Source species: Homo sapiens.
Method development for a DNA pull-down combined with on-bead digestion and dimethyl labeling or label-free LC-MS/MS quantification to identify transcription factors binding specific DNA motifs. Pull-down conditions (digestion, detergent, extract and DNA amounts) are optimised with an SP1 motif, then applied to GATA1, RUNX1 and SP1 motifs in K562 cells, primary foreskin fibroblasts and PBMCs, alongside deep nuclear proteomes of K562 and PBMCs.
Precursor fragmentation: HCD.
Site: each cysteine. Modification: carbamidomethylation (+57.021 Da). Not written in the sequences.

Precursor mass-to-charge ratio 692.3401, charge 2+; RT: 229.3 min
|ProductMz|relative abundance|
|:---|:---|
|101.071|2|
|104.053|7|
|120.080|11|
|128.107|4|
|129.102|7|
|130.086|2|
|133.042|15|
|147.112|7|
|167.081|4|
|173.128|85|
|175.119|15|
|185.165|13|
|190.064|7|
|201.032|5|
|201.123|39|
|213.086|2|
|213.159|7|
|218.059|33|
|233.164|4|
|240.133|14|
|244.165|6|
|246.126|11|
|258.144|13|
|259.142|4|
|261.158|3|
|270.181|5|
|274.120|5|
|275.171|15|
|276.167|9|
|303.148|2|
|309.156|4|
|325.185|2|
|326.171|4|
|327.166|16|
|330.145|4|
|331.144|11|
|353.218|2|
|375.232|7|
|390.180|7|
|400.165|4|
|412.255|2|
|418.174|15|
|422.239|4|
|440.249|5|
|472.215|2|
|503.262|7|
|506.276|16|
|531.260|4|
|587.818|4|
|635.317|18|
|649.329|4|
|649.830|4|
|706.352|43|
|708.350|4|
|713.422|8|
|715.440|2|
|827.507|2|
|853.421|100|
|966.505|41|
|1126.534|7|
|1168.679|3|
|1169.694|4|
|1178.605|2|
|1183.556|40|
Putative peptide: SLGCIFAEMVTR - 0.80; or SIGCIFAEMVTR - 0.20
Measured neutral mass: 1382.666 Da
Annotation, taking the likeliest candidate: 104.053: Imm-M | 120.080: Imm-F | 133.042: Imm-C(cam) | 173.128: a(2) | 175.119: y(1) | 190.064: internal-GC-CO | 201.123: b(2) | 218.059: internal-GC | 233.164: internal-IF-CO | 240.133: b(3)-H2O | 246.126: internal-CI-CO | 258.144: b(3) | 259.142: y(2)-NH3 | 261.158: internal-IF | 274.120: internal-CI | 276.167: y(2) | 331.144: internal-LGC | 375.232: y(3) | 390.180: a(4) | 400.165: b(4)-H2O | 418.174: b(4) | 503.262: a(5) | 506.276: y(4) | 531.260: b(5) | 635.317: y(5) | 706.352: y(6) | 853.421: y(7) | 966.505: y(8) | 1126.534: y(9) | 1183.556: y(10)